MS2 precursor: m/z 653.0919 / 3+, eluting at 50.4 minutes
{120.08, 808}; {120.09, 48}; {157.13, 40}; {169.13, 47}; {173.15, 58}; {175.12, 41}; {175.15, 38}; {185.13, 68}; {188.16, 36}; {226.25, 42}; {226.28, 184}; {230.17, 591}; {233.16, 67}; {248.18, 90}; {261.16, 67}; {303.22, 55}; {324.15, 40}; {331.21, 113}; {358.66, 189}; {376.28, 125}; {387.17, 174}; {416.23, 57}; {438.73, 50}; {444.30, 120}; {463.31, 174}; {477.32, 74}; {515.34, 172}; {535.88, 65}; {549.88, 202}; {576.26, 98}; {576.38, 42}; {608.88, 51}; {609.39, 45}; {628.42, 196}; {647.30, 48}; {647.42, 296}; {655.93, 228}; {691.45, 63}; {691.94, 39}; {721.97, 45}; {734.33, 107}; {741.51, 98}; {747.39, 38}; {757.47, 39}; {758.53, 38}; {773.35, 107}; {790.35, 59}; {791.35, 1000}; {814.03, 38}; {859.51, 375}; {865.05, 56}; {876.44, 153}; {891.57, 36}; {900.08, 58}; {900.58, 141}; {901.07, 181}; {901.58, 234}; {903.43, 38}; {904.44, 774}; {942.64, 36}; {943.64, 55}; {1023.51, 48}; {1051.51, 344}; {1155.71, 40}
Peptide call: (+229.16)-TLALIK(+229.16)PDAISK(+229.16)
How sure: secure
Close rivals: none
Mods: a TMT 6/10/11-plex tag on the N-terminus, a TMT 6/10/11-plex tag on K6 and a TMT 6/10/11-plex tag on K12; Explained intensity: 32%; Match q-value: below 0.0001; Organism: Homo sapiens; Measured neutral mass: 1956.254 Da
Identified fragments:
{120.08, 808} = unknown; {120.09, 48} = unknown; {157.13, 40} = unknown; {169.13, 47} = unknown; {173.15, 58} = unknown; {175.12, 41} = unknown; {175.15, 38} = unknown; {185.13, 68} = unknown; {188.16, 36} = unknown; {226.25, 42} = unknown; {226.28, 184} = unknown; {230.17, 591} = intact tag; {233.16, 67} = unknown; {248.18, 90} = unknown; {261.16, 67} = unknown; {303.22, 55} = a1; {324.15, 40} = unknown; {331.21, 113} = b1; {358.66, 189} = unknown; {376.28, 125} = y1; {387.17, 174} = unknown; {416.23, 57} = unknown; {438.73, 50} = unknown; {444.30, 120} = b2; {463.31, 174} = y2; {477.32, 74} = unknown; {515.34, 172} = b3; {535.88, 65} = unknown; {549.88, 202} = b6++; {576.26, 98} = unknown; {576.38, 42} = unknown; {608.88, 51} = y7++; {609.39, 45} = unknown; {628.42, 196} = b4; {647.30, 48} = unknown; {647.42, 296} = y4; {655.93, 228} = b8++; {691.45, 63} = b9++; {691.94, 39} = unknown; {721.97, 45} = y9++; {734.33, 107} = unknown; {741.51, 98} = b5; {747.39, 38} = unknown; {757.47, 39} = unknown; {758.53, 38} = unknown; {773.35, 107} = unknown; {790.35, 59} = unknown; {791.35, 1000} = unknown; {814.03, 38} = y11++; {859.51, 375} = y6; {865.05, 56} = unknown; {876.44, 153} = unknown; {891.57, 36} = unknown; {900.08, 58} = unknown; {900.58, 141} = unknown; {901.07, 181} = unknown; {901.58, 234} = unknown; {903.43, 38} = unknown; {904.44, 774} = unknown; {942.64, 36} = unknown; {943.64, 55} = unknown; {1023.51, 48} = unknown; {1051.51, 344} = unknown; {1155.71, 40} = unknown

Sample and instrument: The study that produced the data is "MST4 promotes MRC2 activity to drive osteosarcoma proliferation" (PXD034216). Organism: Homo sapiens. The sample: strain: SaOS-2; material: osteosarcoma cells; tmt mix: MST4 overexpression and empty vector control, three replicates each. Peptides were generated by digestion with trypsin. These are HCD spectra acquired on Orbitrap Fusion.